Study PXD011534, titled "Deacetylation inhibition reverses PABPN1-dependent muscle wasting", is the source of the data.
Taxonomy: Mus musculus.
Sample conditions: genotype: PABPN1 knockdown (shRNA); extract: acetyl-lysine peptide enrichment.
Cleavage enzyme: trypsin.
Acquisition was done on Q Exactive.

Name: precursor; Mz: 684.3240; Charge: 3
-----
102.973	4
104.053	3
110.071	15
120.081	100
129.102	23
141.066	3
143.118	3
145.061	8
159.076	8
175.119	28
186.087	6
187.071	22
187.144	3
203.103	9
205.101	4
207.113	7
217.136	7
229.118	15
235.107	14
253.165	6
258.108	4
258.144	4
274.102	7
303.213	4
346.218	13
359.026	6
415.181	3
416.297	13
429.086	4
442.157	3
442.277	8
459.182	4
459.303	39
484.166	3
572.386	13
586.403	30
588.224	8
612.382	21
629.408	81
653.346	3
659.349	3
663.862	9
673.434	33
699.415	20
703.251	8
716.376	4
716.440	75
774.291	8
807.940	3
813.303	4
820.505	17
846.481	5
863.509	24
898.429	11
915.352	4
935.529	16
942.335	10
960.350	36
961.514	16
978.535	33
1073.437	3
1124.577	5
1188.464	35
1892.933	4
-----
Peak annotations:
m/z 175.119: y1
m/z 346.218: y2
m/z 459.303: y3
m/z 572.386: y4
m/z 629.408: y5
m/z 716.440: y6
m/z 863.509: y7
m/z 978.535: y8
m/z 145.061: b2
m/z 274.102: b3
m/z 459.182: b5
m/z 588.224: b6
m/z 703.251: b7
m/z 774.291: b8
m/z 960.350: b10
m/z 1073.437: b11
m/z 1188.464: b12
m/z 442.277: y3-NH3
m/z 612.382: y5-NH3
m/z 699.415: y6-NH3
m/z 846.481: y7-NH3
m/z 961.514: y8-NH3
m/z 442.157: b5-NH3
m/z 813.303: b9-H2O
m/z 942.335: b10-H2O
m/z 159.076: internal GE-CO
m/z 186.087: internal GQ
m/z 187.071: internal GE
m/z 207.113: internal FS-CO
m/z 229.118: internal LD
m/z 235.107: internal FS
m/z 258.108: internal QE
m/z 258.144: internal SGL
m/z 415.181: internal GELD
m/z 120.081: F immonium
Best candidate: SGEGQEDAGELDFSGLLK(+43.01)R
ID confidence: 0.90
Modifications: carbamylation on K18; Elemental formula: C85H135N25O34; Error: -4.9 ppm; Explained intensity: 73%; Bond coverage: 15 of 18; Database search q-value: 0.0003; Protein's organism: Mus musculus